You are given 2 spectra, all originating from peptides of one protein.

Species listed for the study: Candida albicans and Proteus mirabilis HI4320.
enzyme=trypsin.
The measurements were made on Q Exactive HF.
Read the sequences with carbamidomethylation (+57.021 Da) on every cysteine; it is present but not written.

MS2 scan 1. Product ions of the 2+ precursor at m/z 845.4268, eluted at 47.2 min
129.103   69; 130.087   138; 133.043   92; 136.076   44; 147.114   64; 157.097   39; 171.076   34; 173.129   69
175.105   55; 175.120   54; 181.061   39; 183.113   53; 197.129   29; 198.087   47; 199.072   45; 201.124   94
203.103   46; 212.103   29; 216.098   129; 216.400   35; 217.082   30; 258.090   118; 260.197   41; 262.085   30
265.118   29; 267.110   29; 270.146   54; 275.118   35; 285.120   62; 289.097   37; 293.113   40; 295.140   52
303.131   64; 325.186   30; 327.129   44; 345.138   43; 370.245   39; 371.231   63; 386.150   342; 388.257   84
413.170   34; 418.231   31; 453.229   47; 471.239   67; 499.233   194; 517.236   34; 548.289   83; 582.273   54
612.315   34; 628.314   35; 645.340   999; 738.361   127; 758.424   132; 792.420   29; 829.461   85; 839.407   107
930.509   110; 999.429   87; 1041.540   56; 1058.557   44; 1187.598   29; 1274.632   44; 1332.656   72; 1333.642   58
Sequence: LSSQSEQTALPCQIK
Probability correct: 0.99
Labelled peaks: y5 at 645.340, internal-PCQ at 386.150, internal-LPCQ at 499.233, y1-NH3 at 130.087, y6 at 758.424, internal-SQ at 216.098, internal-PC at 258.090, y8 at 930.509, b2 at 201.124, imm. C(cam) at 133.043, y7 at 829.461, y3 at 388.257, y4 at 548.289, y1-H2O at 129.103, a2 at 173.129, internal-SSQ at 303.131, y1 at 147.114, y3-NH3 at 371.231, internal-SSQ-H2O at 285.120, y9-NH3 at 1041.540, b3-H2O at 270.146, b2-H2O at 183.113, internal-SQ-H2O at 198.087, internal-SE-H2O at 199.072, internal-QSE-H2O at 327.129, y9 at 1058.557, y11 at 1274.632, internal-QSE at 345.138, y2 at 260.197, y3-H2O at 370.245, internal-CQ at 289.097, y5-NH3 at 628.314, internal-SE at 217.082, y10 at 1187.598

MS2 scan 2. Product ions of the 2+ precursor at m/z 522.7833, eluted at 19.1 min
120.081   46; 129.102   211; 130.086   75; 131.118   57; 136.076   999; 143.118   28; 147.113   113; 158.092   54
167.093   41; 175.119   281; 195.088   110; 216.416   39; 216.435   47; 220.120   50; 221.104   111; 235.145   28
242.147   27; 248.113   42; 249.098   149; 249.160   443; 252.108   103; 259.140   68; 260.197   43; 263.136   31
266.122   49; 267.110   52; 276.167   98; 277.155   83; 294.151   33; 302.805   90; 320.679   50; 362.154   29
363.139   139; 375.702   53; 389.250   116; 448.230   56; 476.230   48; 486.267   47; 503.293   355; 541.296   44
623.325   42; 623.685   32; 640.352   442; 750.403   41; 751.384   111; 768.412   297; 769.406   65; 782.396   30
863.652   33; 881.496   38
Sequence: YLQHNITR
Probability correct: 0.99
Labelled peaks: imm. Y at 136.076, a2 at 249.160, y5 at 640.352, y4 at 503.293, y6 at 768.412, y1 at 175.119, y3 at 389.250, b6-H2O at 751.384, internal-HN at 252.108, y2 at 276.167, b2 at 277.155, b6 at 769.406, y1-NH3 at 158.092, y6-H2O 2+ at 375.702, y5 2+ at 320.679, internal-QH at 266.122, y4-NH3 at 486.267, y5-NH3 at 623.325, y6-H2O at 750.403, y7 at 881.496

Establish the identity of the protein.
UPF0597 protein PMI0145 (PMI0145, B4EU83, Proteus mirabilis).

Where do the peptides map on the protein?
YLQHNITR (42-49), LSSQSEQTALPCQIK (165-179).

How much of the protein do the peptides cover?
Residue count: 23 covered of 440 total (5%).